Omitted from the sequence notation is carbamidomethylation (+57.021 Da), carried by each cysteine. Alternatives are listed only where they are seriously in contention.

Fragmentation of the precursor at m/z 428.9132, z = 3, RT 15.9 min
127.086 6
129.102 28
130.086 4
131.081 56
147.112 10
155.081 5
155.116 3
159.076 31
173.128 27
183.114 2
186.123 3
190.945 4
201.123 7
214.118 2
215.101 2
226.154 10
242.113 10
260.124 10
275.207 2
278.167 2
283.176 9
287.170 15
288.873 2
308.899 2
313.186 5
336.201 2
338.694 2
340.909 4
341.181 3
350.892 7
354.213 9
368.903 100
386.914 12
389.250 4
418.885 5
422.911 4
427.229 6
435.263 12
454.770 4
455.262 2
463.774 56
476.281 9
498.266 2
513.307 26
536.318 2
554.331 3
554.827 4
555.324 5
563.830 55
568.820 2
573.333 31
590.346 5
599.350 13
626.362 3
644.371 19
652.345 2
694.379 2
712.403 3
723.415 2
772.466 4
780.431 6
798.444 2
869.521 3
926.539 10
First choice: SATVGPKAPSGGKK
Match confidence: very high
Other contenders: none found
Protein: Histone H2AX (H2AX, P16104)
Species: Homo sapiens
Measured neutral mass: 1283.718 Da
Marked peaks: a2+ (131.08), y10++ (463.77), y12++ (563.83), y6+ (573.33), b2+ (159.08), y1-H2O+ (129.10), int(TV-CO) (173.13), y11++ (513.31), y7+ (644.37), y6++ (287.17), y13++ (599.35), y9++ (435.26), b3+ (260.12), b3-H2O+ (242.11), y10+ (926.54), int(PK) (226.15), y1+ (147.11), int(GPK) (283.18), y5+ (476.28), int(GPKA) (354.21), int(TV) (201.12), int(PSGGK) (427.23), int(GP-CO) (127.09), y6-H2O+ (555.32), int(GP) (155.08), y13-H2O++ (590.35), y1-NH3+ (130.09), y8+ (772.47), y10-H2O++ (454.77), y4+ (389.25), y12-H2O++ (554.83), p-H2O+++ (422.91), b4-H2O+ (341.18), b8+ (712.40), y9+ (869.52), y7-H2O+ (626.36), int(GK) (186.12), y2+ (275.21), b8-H2O+ (694.38), y6-H2O++ (278.17), int(TV-H2O) (183.11), y10-NH3++ (455.26)

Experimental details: The sample originates from Homo sapiens. Fragmented by HCD.